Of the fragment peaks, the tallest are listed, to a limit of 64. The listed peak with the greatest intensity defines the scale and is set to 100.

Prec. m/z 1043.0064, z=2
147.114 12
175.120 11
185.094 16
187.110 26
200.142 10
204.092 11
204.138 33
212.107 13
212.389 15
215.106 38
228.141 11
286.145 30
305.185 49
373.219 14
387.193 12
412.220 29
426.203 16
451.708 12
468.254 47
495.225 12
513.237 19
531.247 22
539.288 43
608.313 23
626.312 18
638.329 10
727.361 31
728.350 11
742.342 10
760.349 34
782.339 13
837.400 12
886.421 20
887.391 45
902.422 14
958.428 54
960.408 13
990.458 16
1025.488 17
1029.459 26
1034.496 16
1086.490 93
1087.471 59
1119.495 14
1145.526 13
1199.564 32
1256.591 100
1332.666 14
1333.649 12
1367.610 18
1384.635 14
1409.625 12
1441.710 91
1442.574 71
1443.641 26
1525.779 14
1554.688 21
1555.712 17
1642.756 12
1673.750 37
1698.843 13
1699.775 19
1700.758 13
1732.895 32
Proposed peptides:
- DVATGSLGQGLGAAC(cam)GMAYTGK (prob. 0.99)
Mods: carbamidomethylation on C15
Cleavages seen: 17 of 21
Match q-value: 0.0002
Protein: Transketolase (TKT, P29401)
Residues: 119-140
Protein's organism: Homo sapiens
Termini: one end was not made by the enzyme
Order not shown by the fragments: D1-V2, G5-S6, L7-G8, G16-M17
Peak assignments: {"147.114": "y1", "187.110": "a2", "204.138": "y2", "215.106": "b2", "286.145": "b3", "305.185": "y3", "387.193": "b4", "426.203": "b5-H2O", "468.254": "y4", "513.237": "b6-H2O", "531.247": "b6", "539.288": "y5", "626.312": "b7-H2O", "727.361": "y7", "886.421": "b10", "887.391": "y8", "958.428": "y9", "1029.459": "y10", "1034.496": "parent-NH3^2", "1086.490": "y11", "1199.564": "y12", "1256.591": "y13", "1367.610": "y14-NH3", "1384.635": "y14", "1698.843": "y18"}

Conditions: organism=Homo sapiens. Recorded for this sample: strain: HK-2; material: cells; treatment: sodium oxalate. The protease here was trypsin. The spectra come from Q Exactive, and fragmentation was by HCD.